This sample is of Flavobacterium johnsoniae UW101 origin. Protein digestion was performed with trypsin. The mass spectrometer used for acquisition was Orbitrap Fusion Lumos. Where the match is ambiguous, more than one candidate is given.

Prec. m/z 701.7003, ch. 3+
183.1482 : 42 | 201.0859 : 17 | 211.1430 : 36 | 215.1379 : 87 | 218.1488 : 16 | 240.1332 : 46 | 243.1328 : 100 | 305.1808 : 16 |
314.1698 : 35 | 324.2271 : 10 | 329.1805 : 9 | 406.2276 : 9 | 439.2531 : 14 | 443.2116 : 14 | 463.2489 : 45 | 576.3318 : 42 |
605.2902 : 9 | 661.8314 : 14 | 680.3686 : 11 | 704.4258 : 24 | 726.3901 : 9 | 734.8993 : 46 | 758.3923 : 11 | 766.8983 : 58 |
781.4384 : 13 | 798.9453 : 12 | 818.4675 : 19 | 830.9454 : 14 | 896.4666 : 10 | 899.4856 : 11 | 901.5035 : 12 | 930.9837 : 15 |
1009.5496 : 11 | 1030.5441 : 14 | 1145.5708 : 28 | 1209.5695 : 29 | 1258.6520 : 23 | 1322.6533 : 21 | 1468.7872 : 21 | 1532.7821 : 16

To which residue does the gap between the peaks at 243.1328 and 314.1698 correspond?
Spacing 71.0370 -> alanine (A), residue mass 71.0371.

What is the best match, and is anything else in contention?
LEAEKPIIDEM[+15.9949]NKLGTSAK
Assignment confidence: confident
Could also be: -

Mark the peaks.
183.1482 = PI-CO internal; 201.0859 = EA internal; 211.1430 = PI internal; 215.1379 = a2; 218.1488 = y2; 243.1328 = b2; 305.1808 = y3; 314.1698 = b3; 324.2271 = PII internal; 329.1805 = AEK internal; 406.2276 = y4; 439.2531 = b8-NH3++; 443.2116 = b4; 463.2489 = y5; 576.3318 = y6; 605.2902 = y11++; 661.8314 = y12++; 680.3686 = parent-CH4SO+++; 704.4258 = y7; 734.8993 = y14-CH4SO++; 758.3923 = y14-NH3++; 766.8983 = y14++; 781.4384 = b7; 798.9453 = y15-CH4SO++; 818.4675 = y8; 830.9454 = y15++; 901.5035 = y9-CH4SO; 930.9837 = y17++; 1009.5496 = b9; 1030.5441 = y10-CH4SO; 1145.5708 = y11-CH4SO; 1209.5695 = y11; 1258.6520 = y12-CH4SO; 1322.6533 = y12; 1468.7872 = y14-CH4SO; 1532.7821 = y14